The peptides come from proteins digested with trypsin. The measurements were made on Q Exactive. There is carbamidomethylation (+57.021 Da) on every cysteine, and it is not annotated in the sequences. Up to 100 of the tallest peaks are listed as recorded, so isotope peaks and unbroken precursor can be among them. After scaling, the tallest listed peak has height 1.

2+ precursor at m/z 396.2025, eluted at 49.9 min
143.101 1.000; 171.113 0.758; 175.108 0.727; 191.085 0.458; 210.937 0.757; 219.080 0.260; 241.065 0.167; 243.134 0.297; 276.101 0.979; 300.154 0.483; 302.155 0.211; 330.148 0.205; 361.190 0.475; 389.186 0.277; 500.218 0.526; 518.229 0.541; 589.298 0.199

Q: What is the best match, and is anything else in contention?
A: SMGLEVVG
Estimated probability: 99%

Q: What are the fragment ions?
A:
276.10	b3
171.11	internal GL
175.11	y2
518.23	b5
500.22	b5-H2O
300.15	internal GLE
361.19	a4
191.09	a2
243.13	internal LE
389.19	b4
219.08	b2
302.16	internal MGL

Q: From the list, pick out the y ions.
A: y2.

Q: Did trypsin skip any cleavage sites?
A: Missed cleavages: none.